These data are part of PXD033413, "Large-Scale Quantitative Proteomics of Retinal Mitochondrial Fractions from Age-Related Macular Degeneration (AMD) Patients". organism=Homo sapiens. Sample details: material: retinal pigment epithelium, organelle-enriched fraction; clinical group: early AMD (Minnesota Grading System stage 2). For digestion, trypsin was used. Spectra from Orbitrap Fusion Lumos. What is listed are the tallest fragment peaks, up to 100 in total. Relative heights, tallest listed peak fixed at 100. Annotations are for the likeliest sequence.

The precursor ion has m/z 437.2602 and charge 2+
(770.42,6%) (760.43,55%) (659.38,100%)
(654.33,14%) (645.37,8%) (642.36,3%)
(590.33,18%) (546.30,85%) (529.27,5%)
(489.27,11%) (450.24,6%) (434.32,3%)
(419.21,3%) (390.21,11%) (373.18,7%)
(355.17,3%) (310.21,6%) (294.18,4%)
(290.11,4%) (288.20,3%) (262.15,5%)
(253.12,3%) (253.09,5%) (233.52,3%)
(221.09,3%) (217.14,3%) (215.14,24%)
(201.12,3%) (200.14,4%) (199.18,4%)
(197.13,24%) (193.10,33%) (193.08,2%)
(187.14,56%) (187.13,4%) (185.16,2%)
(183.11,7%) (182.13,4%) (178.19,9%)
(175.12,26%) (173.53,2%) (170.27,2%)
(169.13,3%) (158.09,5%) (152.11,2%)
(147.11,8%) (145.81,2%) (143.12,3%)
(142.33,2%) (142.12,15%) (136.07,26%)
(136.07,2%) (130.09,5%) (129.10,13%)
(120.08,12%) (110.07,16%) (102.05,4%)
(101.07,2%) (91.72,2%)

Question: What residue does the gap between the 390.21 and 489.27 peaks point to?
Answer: Observed 99.06, residue mass 99.07, matched to valine (V).

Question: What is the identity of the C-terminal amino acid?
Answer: Residue: arginine (R).

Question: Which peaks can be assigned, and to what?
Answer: 175.12 [y1 +R] | 262.15 [y2 +S] | 390.21 [y3 +Q] | 489.27 [y4 +V] | 546.30 [y5 +G] | 659.38 [y6 +L] | 760.43 [y7 +T] | 215.14 [b2 +IT] | 158.09 [y1-NH3] | 373.18 [y3-NH3] | 529.27 [y5-NH3] | 642.36 [y6-NH3] | 197.13 [b2-H2O] | 310.21 [b3-H2O] | 187.14 [a2] | 101.07 [imm. Q]

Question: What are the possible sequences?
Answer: ITLGVQSR [0.99]

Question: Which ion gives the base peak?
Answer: The signal at m/z 659.38 corresponds to y6, namely the last 6 residues (LGVQSR), charge 1+.